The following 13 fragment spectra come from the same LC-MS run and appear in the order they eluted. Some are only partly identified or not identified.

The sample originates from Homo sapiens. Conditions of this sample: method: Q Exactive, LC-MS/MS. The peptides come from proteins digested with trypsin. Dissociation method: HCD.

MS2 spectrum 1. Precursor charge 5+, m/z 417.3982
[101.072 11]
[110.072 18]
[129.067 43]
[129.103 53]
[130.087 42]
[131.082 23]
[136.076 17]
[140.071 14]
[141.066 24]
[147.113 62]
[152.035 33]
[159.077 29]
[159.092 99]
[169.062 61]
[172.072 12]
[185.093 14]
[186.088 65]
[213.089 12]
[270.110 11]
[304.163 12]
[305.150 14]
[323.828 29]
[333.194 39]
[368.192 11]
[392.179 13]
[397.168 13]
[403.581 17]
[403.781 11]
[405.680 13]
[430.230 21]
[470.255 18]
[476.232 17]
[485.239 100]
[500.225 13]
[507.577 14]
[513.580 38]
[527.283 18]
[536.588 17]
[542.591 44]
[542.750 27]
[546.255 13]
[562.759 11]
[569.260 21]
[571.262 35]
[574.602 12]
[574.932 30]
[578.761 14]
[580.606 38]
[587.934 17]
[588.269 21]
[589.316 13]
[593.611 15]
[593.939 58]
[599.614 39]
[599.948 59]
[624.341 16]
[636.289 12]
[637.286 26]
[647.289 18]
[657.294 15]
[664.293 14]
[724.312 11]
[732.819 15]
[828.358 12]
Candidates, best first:
1. GQTGNSSRGPGDGGNRDHWK: 0.99
Modified residues: none
Chemical formula: C83H127N33O31
Error: +8.2 ppm
Bonds covered: 11 of 19
Species: Homo sapiens
Marked peaks: {"101.07": "Q immonium", "110.07": "H immonium", "129.10": "y1-H2O+", "130.09": "y1-NH3+", "131.08": "int TG-CO", "141.07": "int TG-H2O", "147.11": "y1+", "159.08": "int TG", "159.09": "W immonium", "169.06": "b2-NH3+", "172.07": "int GN", "186.09": "b2+", "270.11": "b3-NH3+", "323.83": "y8+++", "333.19": "y2+", "470.26": "y3+", "476.23": "y8-H2O++", "485.24": "y8++", "513.58": "y14+++", "542.59": "y15+++", "542.75": "y9++", "571.26": "y10++", "580.61": "y16+++", "599.61": "y17+++", "599.95": "y17+++ isotope", "828.36": "b9-NH3+"}

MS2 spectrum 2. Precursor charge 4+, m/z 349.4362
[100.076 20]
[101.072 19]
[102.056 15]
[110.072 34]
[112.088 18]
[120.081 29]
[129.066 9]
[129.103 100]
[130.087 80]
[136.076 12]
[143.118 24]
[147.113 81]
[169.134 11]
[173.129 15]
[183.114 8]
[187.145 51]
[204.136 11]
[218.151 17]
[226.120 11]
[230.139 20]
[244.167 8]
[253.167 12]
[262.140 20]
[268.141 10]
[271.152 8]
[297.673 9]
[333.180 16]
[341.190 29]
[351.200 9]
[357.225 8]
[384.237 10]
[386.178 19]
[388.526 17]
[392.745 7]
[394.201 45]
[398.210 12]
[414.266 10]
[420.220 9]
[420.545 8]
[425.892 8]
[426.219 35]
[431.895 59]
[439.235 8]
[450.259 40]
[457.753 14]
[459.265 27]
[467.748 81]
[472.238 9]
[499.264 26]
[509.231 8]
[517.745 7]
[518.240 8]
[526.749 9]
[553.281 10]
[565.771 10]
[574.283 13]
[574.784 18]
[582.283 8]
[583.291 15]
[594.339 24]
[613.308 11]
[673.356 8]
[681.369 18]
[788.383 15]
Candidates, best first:
1. TIRNN[Deamidated]NSSRFGK: 0.10
2. TIRN[Deamidated]NNSSRFGK: 0.10
3. TLRNN[Deamidated]NSSRFGK: 0.05
Marked peaks (best match): {"112.09": "R-NH3 immonium", "120.08": "F immonium", "129.10": "y1-H2O+", "130.09": "y1-NH3+", "147.11": "y1+", "187.15": "a2+", "204.14": "y2+", "297.67": "y5++", "341.19": "y6++", "351.20": "y3+", "384.24": "int IRN", "386.18": "int RNN[Deamidated]", "394.20": "y10+++", "398.21": "y7++", "431.90": "y11+++", "499.26": "int IRNN[Deamidated]", "582.28": "y10-NH3++", "583.29": "b5-NH3+", "594.34": "y5+", "681.37": "y6+"}

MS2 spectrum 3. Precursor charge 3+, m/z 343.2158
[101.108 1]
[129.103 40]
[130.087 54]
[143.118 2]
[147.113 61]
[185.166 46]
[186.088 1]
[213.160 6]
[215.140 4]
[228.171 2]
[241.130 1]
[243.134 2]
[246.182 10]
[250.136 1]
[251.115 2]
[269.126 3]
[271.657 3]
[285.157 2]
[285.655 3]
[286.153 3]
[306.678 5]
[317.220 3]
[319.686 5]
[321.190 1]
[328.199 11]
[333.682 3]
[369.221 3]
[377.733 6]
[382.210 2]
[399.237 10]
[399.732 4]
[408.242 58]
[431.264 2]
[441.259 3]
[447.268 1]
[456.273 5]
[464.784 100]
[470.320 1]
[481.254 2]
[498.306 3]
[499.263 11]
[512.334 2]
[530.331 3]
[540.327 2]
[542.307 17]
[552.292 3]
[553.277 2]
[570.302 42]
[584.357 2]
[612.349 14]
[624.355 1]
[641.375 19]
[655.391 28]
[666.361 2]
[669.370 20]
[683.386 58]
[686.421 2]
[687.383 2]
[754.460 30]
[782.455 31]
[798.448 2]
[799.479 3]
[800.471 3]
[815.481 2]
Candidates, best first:
1. VLERVNAVK: 0.99
Modified residues: none
Chemical formula: C45H82N14O13
Error: +6.8 ppm
Bonds covered: 7 of 8
Species: Homo sapiens
Marked peaks: {"101.11": "K immonium", "129.10": "y1-H2O+", "130.09": "y1-NH3+", "147.11": "y1+", "185.17": "a2+", "186.09": "int NA", "213.16": "b2+", "215.14": "int LE-CO", "228.17": "y2-H2O+", "243.13": "int LE", "246.18": "y2+", "285.16": "int VNA", "286.15": "int ER", "317.22": "y3+", "399.24": "y7-H2O++", "399.73": "y7-NH3++", "408.24": "y7++", "431.26": "y4+", "441.26": "int RVNA", "456.27": "y8-NH3++", "464.78": "y8++", "498.31": "b4+", "499.26": "int ERVN", "530.33": "y5+", "754.46": "a7+", "782.46": "b7+", "798.45": "y7-NH3+", "815.48": "y7+"}

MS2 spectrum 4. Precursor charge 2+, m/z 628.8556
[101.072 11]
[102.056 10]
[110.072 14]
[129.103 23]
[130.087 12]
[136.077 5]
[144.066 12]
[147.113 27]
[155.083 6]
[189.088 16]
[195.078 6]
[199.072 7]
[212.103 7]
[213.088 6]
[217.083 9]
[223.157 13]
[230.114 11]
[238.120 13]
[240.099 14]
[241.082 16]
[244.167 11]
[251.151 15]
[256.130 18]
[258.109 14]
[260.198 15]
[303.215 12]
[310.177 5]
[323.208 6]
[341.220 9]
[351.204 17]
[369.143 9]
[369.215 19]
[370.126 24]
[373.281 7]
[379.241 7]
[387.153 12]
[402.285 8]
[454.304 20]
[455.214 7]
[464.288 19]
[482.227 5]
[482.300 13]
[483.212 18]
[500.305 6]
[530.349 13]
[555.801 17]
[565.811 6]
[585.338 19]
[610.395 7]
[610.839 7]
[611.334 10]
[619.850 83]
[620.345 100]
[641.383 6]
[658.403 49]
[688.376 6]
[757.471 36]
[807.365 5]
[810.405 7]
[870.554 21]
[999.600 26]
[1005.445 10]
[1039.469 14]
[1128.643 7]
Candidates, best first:
1. QEELVQQVRK: 0.99
Modified residues: none
Chemical formula: C53H93N17O18
Error: +6.5 ppm
Bonds covered: 9 of 9
Species: Homo sapiens
Marked peaks: {"101.07": "a1+", "102.06": "E immonium", "129.10": "y1-H2O+", "130.09": "y1-NH3+", "147.11": "y1+", "230.11": "a2+", "240.10": "b2-H2O+", "241.08": "b2-NH3+", "258.11": "b2+", "303.22": "y2+", "341.22": "int LVQ", "369.14": "b3-H2O+", "370.13": "b3-NH3+", "379.24": "y6++", "387.15": "b3+", "402.29": "y3+", "482.23": "b4-H2O+", "483.21": "b4-NH3+", "500.31": "y8++", "530.35": "y4+", "555.80": "b9++", "619.85": "precursor-H2O++", "620.35": "precursor-NH3++", "641.38": "y5-NH3+", "658.40": "y5+", "757.47": "y6+", "870.55": "y7+", "999.60": "y8+", "1128.64": "y9+"}

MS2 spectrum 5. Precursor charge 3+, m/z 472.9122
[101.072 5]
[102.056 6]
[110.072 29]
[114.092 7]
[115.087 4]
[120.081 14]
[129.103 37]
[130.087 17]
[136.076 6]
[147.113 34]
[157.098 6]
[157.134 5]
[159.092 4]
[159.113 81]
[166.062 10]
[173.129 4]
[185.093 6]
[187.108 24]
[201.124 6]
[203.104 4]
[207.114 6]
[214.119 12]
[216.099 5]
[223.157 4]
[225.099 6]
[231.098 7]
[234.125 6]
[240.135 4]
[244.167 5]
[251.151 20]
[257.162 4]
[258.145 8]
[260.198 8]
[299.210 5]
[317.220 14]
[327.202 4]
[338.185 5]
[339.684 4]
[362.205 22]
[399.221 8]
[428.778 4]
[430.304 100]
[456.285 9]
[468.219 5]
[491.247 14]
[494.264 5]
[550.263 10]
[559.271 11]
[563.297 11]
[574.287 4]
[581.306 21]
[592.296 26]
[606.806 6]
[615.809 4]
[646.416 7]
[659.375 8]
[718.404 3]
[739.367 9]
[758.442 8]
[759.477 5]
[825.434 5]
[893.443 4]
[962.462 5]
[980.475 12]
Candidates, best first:
1. SVIHSGPFTESQK: 0.99
Modified residues: none
Chemical formula: C62H97N17O21
Error: +7.2 ppm
Bonds covered: 10 of 12
Species: Homo sapiens
Marked peaks: {"101.07": "Q immonium", "102.06": "E immonium", "110.07": "H immonium", "120.08": "F immonium", "129.10": "y1-H2O+", "130.09": "y1-NH3+", "147.11": "y1+", "159.11": "a2+", "187.11": "b2+", "203.10": "int TE-CO", "216.10": "int SQ", "223.16": "int IH-CO", "225.10": "int HS", "231.10": "int TE", "251.15": "int IH", "257.16": "y2-H2O+", "258.15": "y2-NH3+", "338.19": "int IHS", "339.68": "b7++", "362.21": "y3+", "491.25": "y4+", "550.26": "y10-H2O++", "559.27": "y10++", "563.30": "b6-H2O+", "574.29": "y5-H2O+", "581.31": "b6+", "592.30": "y5+", "606.81": "y11-H2O++", "615.81": "y11++", "739.37": "y6+", "825.43": "b8+", "893.44": "y8+", "962.46": "y9-H2O+", "980.48": "y9+"}

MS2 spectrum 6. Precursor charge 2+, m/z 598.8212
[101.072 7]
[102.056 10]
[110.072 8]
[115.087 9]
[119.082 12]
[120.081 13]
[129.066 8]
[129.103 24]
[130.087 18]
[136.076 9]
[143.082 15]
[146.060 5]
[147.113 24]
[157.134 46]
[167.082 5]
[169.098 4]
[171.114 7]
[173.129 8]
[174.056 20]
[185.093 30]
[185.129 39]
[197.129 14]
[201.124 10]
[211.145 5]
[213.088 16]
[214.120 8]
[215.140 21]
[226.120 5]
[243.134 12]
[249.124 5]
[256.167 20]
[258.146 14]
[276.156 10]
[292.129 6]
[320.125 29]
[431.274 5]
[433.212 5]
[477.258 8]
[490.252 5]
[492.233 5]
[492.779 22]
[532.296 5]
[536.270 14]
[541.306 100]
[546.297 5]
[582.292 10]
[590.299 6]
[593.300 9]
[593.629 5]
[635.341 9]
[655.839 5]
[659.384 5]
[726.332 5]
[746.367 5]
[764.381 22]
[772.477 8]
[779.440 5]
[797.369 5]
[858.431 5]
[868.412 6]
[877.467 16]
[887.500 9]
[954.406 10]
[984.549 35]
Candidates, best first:
1. DPPDLLDRQK: 0.99
Modified residues: none
Chemical formula: C51H85N15O18
Error: +6.8 ppm
Bonds covered: 8 of 9
Species: Homo sapiens
Marked peaks: {"101.07": "Q immonium", "129.10": "y1-H2O+", "130.09": "y1-NH3+", "147.11": "y1+", "185.09": "a2+", "213.09": "b2+", "258.15": "y2-NH3+", "292.13": "b3-H2O+", "431.27": "y3+", "492.78": "y8++", "532.30": "y9-H2O++", "541.31": "y9++", "546.30": "y4+", "659.38": "y5+", "772.48": "y6+", "887.50": "y7+", "984.55": "y8+"}

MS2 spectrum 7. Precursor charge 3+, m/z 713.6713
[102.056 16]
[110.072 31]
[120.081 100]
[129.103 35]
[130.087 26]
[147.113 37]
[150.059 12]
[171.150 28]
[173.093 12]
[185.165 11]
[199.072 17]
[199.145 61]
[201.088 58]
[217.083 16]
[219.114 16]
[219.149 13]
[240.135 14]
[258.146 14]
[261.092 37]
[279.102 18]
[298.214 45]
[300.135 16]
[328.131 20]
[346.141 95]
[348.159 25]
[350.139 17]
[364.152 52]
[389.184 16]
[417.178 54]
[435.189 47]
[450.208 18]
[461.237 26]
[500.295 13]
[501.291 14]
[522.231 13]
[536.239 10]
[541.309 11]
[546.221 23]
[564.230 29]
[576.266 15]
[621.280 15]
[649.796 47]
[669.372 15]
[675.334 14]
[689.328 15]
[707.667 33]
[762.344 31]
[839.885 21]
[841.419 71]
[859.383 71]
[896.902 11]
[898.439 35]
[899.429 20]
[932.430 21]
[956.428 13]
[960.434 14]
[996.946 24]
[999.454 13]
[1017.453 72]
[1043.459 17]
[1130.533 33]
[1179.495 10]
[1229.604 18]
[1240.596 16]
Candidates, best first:
1. [Acetyl]-ALRSAQGDGPTSGHWDGGAEK: 0.99
Modified residues: acetylation on the N-terminus
Chemical formula: C89H135N29O33
Error: +6.7 ppm
Bonds covered: 13 of 20
Species: Homo sapiens
Marked peaks: {"102.06": "E immonium", "110.07": "H immonium", "129.10": "y1-H2O+", "130.09": "y1-NH3+", "147.11": "y1+", "173.09": "int AE-CO", "199.15": "a2+", "201.09": "int AE", "258.15": "y2-H2O+", "450.21": "y8++", "461.24": "y5+", "522.23": "y10++", "541.31": "b5+", "576.27": "y6+", "621.28": "y12++", "649.80": "y13++", "669.37": "b6+", "689.33": "b14++", "707.67": "precursor-H2O+++", "762.34": "y7+", "839.89": "b16++", "841.42": "b8+", "859.38": "b17-H2O++", "896.90": "b18++", "898.44": "b9+", "932.43": "b19++", "956.43": "y9+", "996.95": "b20++", "1043.46": "y10+", "1240.60": "b13+"}

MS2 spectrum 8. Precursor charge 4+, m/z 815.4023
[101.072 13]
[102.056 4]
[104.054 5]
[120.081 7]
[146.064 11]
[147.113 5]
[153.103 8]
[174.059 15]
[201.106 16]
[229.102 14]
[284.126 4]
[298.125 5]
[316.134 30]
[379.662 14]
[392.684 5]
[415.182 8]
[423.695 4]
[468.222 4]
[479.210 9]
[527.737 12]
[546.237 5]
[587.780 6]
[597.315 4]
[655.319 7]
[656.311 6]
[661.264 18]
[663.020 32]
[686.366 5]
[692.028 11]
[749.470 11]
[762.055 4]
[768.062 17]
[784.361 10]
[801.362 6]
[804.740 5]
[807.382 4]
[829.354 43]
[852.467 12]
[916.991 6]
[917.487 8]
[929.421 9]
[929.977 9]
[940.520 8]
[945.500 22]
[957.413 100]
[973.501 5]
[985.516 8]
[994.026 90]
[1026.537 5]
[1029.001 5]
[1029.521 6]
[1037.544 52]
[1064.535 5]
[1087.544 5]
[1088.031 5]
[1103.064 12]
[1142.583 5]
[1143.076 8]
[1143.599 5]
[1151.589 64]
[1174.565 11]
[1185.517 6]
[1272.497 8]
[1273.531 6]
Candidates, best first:
1. [Acetyl]-MESRDPAQPMSPGEATQSGARPADRYGLLK: 0.90
Modified residues: acetylation on the N-terminus
Chemical formula: C136H220N42O47S2
Error: +7.5 ppm
Bonds covered: 14 of 29
Species: Homo sapiens
Marked peaks: {"101.07": "Q immonium", "102.06": "E immonium", "104.05": "M immonium", "146.06": "a1+", "147.11": "y1+", "174.06": "b1+", "201.11": "int PM-CO", "229.10": "int PM", "284.13": "int DPA", "298.13": "int PMS-H2O", "316.13": "int PMS", "379.66": "b6++", "415.18": "b7++", "479.21": "b8++", "527.74": "b9++", "546.24": "b4+", "661.26": "b5+", "663.02": "y19+++", "692.03": "y20+++", "749.47": "y6+", "768.06": "y22+++", "801.36": "a7+", "829.35": "b7+", "852.47": "y16++", "916.99": "y17++", "917.49": "y17++ isotope", "929.42": "a8+", "945.50": "y18++", "957.41": "b8+", "985.52": "y19-NH3++", "994.03": "y19++", "1037.54": "y20++", "1103.06": "y21++", "1142.58": "y22-H2O++", "1143.08": "y22-NH3++", "1151.59": "y22++", "1185.52": "b10+"}

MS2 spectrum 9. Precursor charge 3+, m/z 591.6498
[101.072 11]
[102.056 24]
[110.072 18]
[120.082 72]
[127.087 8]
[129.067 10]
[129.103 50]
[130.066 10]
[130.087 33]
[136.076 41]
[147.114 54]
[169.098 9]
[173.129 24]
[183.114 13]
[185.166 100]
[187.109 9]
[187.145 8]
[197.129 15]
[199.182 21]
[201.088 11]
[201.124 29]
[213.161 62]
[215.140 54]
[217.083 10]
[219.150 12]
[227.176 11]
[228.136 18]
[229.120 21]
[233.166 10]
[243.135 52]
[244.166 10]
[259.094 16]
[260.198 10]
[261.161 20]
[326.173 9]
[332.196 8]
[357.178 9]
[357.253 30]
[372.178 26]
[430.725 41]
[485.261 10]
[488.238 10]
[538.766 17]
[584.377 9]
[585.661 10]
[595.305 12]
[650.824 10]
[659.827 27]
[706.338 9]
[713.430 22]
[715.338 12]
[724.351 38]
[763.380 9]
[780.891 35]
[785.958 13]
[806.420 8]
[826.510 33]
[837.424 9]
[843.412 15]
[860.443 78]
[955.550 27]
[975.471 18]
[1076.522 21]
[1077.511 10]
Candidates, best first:
1. VLLEELTDPTMRNNK: 0.99
Modified residues: none
Chemical formula: C75H129N21O26S
Error: +7.7 ppm
Bonds covered: 9 of 14
Species: Homo sapiens
Marked peaks: {"102.06": "E immonium", "129.10": "y1-H2O+", "130.09": "y1-NH3+", "147.11": "y1+", "185.17": "a2+", "187.15": "int LT-CO", "197.13": "int LT-H2O", "199.18": "int LL-CO", "213.16": "b2+", "215.14": "int LT", "217.08": "int TD", "227.18": "int LL", "243.14": "int LE", "259.09": "int EE", "372.18": "int LEE", "430.73": "y7++", "485.26": "int LLEE", "488.24": "y8++", "538.77": "y9++", "595.31": "y10++", "650.82": "y11-H2O++", "659.83": "y11++", "715.34": "y12-H2O++", "724.35": "y12++", "780.89": "y13++", "837.42": "y14++", "843.41": "y7-NH3+", "860.44": "y7+", "975.47": "y8+", "1076.52": "y9+"}

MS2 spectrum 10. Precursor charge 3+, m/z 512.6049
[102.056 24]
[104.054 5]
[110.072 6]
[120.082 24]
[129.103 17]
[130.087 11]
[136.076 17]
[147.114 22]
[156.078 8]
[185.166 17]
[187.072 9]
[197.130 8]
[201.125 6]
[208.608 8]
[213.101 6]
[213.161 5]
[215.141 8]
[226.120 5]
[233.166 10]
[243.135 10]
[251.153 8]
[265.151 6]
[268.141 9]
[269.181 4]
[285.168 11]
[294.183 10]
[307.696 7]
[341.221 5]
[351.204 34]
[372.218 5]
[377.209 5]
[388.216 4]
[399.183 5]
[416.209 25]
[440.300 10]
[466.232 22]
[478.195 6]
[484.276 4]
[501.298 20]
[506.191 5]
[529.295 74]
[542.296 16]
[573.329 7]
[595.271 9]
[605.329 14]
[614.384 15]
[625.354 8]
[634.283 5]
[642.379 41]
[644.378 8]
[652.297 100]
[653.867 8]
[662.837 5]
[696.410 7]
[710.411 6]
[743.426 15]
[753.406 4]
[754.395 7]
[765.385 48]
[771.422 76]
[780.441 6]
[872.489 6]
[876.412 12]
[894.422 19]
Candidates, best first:
1. QRMILELGEDGFK: 0.99
Modified residues: none
Chemical formula: C67H110N18O21S
Error: +7.5 ppm
Bonds covered: 11 of 12
Species: Homo sapiens
Marked peaks: {"102.06": "E immonium", "104.05": "M immonium", "120.08": "F immonium", "129.10": "y1-H2O+", "130.09": "y1-NH3+", "147.11": "y1+", "187.07": "int GE", "208.61": "b3++", "215.14": "int LE-CO", "243.14": "int LE", "265.15": "b4++", "268.14": "b2-NH3+", "285.17": "b2+", "294.18": "y2+", "351.20": "y3+", "377.21": "b6-H2O++", "388.22": "a3+", "399.18": "b3-NH3+", "416.21": "b3+", "466.23": "y4+", "501.30": "a4+", "529.30": "b4+", "595.27": "y5+", "614.38": "a5+", "625.35": "b5-NH3+", "634.28": "y6-H2O+", "642.38": "b5+", "652.30": "y6+", "743.43": "a6+", "753.41": "b6-H2O+", "754.40": "b6-NH3+", "765.39": "y7+", "771.42": "b6+", "876.41": "y8-H2O+", "894.42": "y8+"}

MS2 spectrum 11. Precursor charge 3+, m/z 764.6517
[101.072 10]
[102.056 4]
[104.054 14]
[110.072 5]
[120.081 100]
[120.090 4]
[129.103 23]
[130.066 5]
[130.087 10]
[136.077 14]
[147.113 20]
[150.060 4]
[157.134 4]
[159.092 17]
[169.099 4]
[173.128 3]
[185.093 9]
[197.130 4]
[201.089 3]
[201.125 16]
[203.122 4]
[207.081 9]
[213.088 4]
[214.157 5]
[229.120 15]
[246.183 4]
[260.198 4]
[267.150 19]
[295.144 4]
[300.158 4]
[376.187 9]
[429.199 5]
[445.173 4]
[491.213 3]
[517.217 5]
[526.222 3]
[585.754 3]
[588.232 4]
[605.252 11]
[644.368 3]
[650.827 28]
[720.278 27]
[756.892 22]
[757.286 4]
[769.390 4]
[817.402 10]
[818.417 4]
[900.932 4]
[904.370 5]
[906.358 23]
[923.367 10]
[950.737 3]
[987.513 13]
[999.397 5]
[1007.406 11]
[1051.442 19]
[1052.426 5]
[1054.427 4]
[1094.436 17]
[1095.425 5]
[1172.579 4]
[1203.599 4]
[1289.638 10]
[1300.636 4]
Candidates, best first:
1. FFTSHN[Deamidated]GMQFSTWDNDNDK: 0.98
Modified residues: deamidation on N6
Chemical formula: C100H134N26O35S
Error: +4.7 ppm
Bonds covered: 11 of 18
Species: Homo sapiens
Marked peaks: {"101.07": "Q immonium", "104.05": "M immonium", "110.07": "H immonium", "120.08": "F immonium", "129.10": "y1-H2O+", "130.09": "y1-NH3+", "147.11": "y1+", "159.09": "W immonium", "267.15": "a2+", "295.14": "b2+", "376.19": "y3+", "445.17": "y7-NH3++", "491.21": "y4+", "517.22": "b9-H2O++", "526.22": "b9++", "588.23": "y5-NH3+", "605.25": "y5+", "720.28": "y6+", "906.36": "y7+", "923.37": "b8+", "999.40": "y17++", "1007.41": "y8+", "1051.44": "b9+", "1094.44": "y9+"}

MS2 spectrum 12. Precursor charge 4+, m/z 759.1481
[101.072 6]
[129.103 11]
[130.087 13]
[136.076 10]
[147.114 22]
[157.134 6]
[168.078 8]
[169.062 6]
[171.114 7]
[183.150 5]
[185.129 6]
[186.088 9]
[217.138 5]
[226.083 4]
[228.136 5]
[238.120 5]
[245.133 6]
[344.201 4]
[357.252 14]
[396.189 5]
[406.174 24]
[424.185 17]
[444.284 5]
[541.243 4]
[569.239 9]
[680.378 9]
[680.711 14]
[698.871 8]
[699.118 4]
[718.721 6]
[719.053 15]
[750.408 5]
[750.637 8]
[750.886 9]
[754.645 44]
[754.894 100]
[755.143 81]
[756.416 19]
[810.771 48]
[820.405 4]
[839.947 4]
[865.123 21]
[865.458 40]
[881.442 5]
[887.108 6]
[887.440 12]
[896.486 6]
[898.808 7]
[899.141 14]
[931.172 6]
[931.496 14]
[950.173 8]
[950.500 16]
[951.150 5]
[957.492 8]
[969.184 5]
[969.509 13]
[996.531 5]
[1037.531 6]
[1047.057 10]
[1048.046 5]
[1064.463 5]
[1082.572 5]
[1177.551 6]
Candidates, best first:
1. QGGPTYYIDTNALRVPRENMEAISPLK: 0.90
Modified residues: none
Chemical formula: C133H213N37O42S
Error: +8.0 ppm
Bonds covered: 10 of 26
Species: Homo sapiens
Marked peaks: {"101.07": "a1+", "129.10": "y1-H2O+", "130.09": "y1-NH3+", "136.08": "Y immonium", "147.11": "y1+", "157.13": "int AL-CO", "168.08": "b2-H2O+", "169.06": "b2-NH3+", "185.13": "int AL", "186.09": "b2+", "226.08": "b3-NH3+", "357.25": "y3+", "424.19": "b5-NH3+", "444.28": "y4+", "680.38": "y18+++", "680.71": "y18+++ isotope", "718.72": "y19+++", "719.05": "y19+++ isotope", "754.65": "precursor-H2O++++", "754.89": "precursor-NH3++++", "755.14": "precursor-NH3++++ isotope", "756.42": "y20+++", "810.77": "y21+++", "865.12": "y22+++", "865.46": "y22+++ isotope", "898.81": "y23+++", "899.14": "y23+++ isotope", "950.17": "y25+++", "950.50": "y25+++ isotope"}

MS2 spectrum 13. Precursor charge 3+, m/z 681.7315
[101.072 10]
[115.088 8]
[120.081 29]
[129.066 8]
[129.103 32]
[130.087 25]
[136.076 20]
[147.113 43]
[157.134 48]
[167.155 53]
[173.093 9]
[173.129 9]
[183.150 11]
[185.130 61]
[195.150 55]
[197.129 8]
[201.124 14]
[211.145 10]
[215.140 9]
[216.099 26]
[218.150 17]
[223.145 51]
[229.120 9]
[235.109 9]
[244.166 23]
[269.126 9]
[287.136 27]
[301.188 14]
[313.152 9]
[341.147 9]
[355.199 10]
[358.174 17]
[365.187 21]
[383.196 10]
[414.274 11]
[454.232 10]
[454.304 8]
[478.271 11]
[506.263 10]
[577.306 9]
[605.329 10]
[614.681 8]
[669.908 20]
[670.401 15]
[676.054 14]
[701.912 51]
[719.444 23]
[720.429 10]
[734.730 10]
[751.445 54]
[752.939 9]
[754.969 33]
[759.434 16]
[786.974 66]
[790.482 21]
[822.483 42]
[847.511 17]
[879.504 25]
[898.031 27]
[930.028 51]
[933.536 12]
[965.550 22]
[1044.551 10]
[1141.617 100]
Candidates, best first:
1. LATNAAVTVLRVDQIIM[Oxidation]AK: 0.99
Modified residues: oxidation on M17
Chemical formula: C89H159N25O27S
Error: +8.3 ppm
Bonds covered: 10 of 18
Species: Homo sapiens
Marked peaks: {"101.07": "Q immonium", "129.10": "y1-H2O+", "130.09": "y1-NH3+", "147.11": "y1+", "157.13": "a2+", "173.09": "int AT", "185.13": "b2+", "201.12": "y2-NH3+", "216.10": "int TN", "218.15": "y2+", "269.13": "int ATN-H2O", "287.14": "int ATN", "301.19": "y3-CH4SO+", "358.17": "int ATNA", "365.19": "y3+", "383.20": "b4-NH3+", "414.27": "y4-CH4SO+", "454.23": "b5-NH3+", "478.27": "y4+", "669.91": "y12-CH4SO++", "676.05": "precursor-NH3+++", "701.91": "y12++", "719.44": "y13-CH4SO++", "751.45": "y13++", "790.48": "y15-CH4SO++", "822.48": "y15++", "879.50": "y16++", "898.03": "y17-CH4SO++", "930.03": "y17++", "965.55": "y18++"}